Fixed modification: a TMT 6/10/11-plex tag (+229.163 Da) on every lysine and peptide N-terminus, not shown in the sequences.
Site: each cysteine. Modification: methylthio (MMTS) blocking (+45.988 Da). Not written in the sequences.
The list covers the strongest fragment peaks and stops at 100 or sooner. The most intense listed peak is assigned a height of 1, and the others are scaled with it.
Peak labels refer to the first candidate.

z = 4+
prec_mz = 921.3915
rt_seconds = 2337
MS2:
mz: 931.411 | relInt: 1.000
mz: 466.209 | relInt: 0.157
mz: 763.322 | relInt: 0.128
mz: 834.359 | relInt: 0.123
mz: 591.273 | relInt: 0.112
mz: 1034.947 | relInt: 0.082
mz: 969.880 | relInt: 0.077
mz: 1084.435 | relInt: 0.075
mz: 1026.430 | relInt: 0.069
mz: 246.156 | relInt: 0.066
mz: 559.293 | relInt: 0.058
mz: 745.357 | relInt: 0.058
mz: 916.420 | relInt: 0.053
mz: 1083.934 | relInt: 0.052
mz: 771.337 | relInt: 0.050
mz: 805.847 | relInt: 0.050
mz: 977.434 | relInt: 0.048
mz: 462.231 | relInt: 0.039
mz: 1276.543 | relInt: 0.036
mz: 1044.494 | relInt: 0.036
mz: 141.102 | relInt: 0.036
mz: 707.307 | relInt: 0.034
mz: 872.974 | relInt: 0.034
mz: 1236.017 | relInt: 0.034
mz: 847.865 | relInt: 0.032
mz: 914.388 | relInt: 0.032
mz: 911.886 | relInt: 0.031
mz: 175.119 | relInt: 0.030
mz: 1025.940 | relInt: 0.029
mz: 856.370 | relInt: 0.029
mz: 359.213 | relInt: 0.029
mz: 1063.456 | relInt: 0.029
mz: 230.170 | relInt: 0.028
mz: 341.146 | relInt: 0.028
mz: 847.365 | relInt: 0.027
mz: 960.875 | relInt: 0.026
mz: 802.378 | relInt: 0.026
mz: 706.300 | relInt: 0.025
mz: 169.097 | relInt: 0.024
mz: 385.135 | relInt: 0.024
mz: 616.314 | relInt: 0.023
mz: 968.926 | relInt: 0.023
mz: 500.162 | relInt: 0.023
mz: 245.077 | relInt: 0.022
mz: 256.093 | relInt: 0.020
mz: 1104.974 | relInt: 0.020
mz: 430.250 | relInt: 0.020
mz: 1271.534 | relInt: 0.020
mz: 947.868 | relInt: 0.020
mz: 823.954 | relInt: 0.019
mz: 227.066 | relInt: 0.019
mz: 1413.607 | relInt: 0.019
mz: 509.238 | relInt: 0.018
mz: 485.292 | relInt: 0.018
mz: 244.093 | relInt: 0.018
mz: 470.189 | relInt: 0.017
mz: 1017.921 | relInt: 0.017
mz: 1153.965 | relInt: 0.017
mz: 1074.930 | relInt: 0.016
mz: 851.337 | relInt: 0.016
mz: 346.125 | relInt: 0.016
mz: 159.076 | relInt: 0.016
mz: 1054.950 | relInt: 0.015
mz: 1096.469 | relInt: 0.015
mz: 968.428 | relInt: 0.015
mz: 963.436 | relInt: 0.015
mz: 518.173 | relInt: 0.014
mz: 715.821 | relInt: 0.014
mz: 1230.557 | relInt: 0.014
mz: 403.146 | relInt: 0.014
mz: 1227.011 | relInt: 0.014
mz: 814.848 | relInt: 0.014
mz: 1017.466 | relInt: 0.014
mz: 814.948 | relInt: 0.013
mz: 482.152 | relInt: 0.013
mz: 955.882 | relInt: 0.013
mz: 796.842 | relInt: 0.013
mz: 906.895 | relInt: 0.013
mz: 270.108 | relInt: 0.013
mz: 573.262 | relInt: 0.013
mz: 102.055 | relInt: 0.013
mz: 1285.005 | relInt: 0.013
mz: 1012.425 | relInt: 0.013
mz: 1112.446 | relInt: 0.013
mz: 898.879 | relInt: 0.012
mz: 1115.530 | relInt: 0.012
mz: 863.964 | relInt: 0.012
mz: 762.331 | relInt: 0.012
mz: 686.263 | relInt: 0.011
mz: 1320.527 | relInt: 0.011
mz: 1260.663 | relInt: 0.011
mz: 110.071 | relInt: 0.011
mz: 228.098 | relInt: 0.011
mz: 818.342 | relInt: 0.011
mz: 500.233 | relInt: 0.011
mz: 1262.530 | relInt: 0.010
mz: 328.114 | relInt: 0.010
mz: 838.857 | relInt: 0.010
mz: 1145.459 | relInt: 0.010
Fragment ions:
immonium E 102.055
immonium H 110.071
internal PA-CO 141.102
internal TG 159.076
internal PA 169.097
y1 175.119
internal DE-H2O 227.066
tag ion 230.170
internal QD 244.093
internal DE 245.077
y2 246.156
internal ESE-H2O 328.114
internal PAGD 341.146
internal ESE 346.125
b1 359.213
b2 430.250
y4 462.231
y9++ 466.209
internal PAGDE 470.189
b3 559.293
y5-H2O 573.262
y5 591.273
b4 616.314
y6 706.300
b12++ 707.307
b5 745.357
b13-H2O++ 762.331
y7 763.322
b13++ 771.337
b6 802.378
b14-H3PO4++ 805.847
y8 834.359
b15-H3PO4++ 856.370
y9-NH3 914.388
b7 916.420
y9 931.411
b16-H2O++ 960.875
b16++ 969.880
b17-H3PO4++ 977.434
b8 1017.466
b17++ 1026.430
b18-H3PO4++ 1034.947
y10 1044.494
b19-H3PO4++ 1063.456
b18-H2O++ 1074.930
b18++ 1083.934
b18++ 13C 1084.435
b19++ 1112.446
y11 1115.530
b20-H2O++ 1153.965
b21++ 1227.011
y12 1230.557
b11 1276.543
b12 1413.607
Best candidate: EAEGEGNTGSDHQS(ph)TELDGTQDAIPAGDESEAR
Conf.: probable, 85%
Alternatives: EAEGEGNTGSDHQST(ph)ELDGTQDAIPAGDESEAR (outside chance, 10%)
Localization is not certain.
Formula: C140[13C]4H226N42[15N]O68P
Error: -0.6 ppm
Bonds covered: 26 of 32
From protein: Isoform 2 of Sarcalumenin (Srl, Q7TQ48-1)
Location: 215-247

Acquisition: The sample derives from Mus musculus. Sample details: strain: C57BL/6J; material: quadriceps muscle; extract: TiO2 phosphopeptide enrichment (acetyl-lysine flow-through); sex: male; mixed groups: young, aged, aged + Corylin, pooled reference. Proteins were proteolysed with trypsin. Run on Orbitrap Fusion Lumos.